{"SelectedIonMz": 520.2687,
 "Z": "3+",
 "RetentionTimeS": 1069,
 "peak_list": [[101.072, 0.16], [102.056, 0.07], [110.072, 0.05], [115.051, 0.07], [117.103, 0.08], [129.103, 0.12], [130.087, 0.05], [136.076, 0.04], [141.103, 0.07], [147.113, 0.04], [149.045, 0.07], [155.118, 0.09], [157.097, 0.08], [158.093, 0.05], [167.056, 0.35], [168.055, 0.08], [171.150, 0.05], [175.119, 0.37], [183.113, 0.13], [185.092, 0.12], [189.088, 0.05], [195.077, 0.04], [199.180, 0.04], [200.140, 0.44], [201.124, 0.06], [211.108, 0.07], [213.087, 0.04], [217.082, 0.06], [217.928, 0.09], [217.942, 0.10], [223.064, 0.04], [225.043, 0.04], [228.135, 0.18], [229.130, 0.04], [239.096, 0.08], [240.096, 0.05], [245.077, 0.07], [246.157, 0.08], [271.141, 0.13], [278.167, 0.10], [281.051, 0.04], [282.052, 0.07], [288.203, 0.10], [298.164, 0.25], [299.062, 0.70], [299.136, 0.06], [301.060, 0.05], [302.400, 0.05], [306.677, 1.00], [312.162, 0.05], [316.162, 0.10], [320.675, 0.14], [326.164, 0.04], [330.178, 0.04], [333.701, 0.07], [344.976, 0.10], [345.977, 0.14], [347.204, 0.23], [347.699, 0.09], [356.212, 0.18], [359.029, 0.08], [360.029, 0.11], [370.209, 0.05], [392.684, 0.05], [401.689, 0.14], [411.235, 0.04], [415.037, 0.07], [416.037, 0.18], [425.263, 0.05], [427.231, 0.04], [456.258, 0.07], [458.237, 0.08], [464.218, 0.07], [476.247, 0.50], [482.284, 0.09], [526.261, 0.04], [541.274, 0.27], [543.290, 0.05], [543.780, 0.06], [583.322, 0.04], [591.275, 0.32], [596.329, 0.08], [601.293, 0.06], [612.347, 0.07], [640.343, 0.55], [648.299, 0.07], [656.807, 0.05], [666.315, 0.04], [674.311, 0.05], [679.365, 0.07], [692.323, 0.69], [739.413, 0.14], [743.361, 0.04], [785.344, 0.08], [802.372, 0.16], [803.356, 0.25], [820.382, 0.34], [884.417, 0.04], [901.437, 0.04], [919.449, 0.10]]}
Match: PSNK[GG]VVQTDETAR
Posterior probability: 99%
Modified residues: a diglycine remnant of ubiquitin on K4
Formula: C63H107N21O25
Monoisotopic mass: 1557.7747 Da
Matched intensity: 43%
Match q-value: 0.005
From protein: Ubiquitin-like modifier-activating enzyme 6 (UBA6, A0AVT1)
Protein positions: 797-809
Species: Homo sapiens
Measured neutral mass: 1557.784 Da
Order not fixed by the main ion series: P1-S2
Labelled peaks: 101.07 is imm Q | 102.06 is imm E | 157.10 is a2 | 158.09 is y1-NH3 | 175.12 is y1 | 185.09 is b2 | 229.13 is y2-NH3 | 246.16 is y2 | 271.14 is b4++ | 299.14 is b3 | 312.16 is b5-NH3++ | 320.68 is b5++ | 330.18 is y3-NH3 | 347.20 is y3 | 370.21 is b6++ | 401.69 is y7-H2O++ | 456.26 is internal NK[GG]V | 458.24 is y4-H2O | 476.25 is y4 | 541.27 is b4 | 543.29 is internal SNK[GG]V | 591.28 is y5 | 612.35 is a5 | 640.34 is b5 | 674.31 is y6-H2O | 692.32 is y6 | 739.41 is b6 | 802.37 is y7-H2O | 803.36 is y7-NH3 | 820.38 is y7 | 901.44 is y8-H2O | 919.45 is y8

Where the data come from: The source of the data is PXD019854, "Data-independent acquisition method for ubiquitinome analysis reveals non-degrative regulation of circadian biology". The material is from Homo sapiens. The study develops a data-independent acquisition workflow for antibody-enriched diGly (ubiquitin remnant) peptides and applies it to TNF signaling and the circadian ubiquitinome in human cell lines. Sample details: strain: U2OS; material: cells; treatment: MG132 (proteasome inhibitor); dose: 10 µM; time: 4 h; medium: DMEM with 10% fetal bovine serum; extract: diGly (K-ε-GG) antibody enrichment; fraction: pool P1. Digested with trypsin. Spectra were recorded on Q Exactive using HCD fragmentation.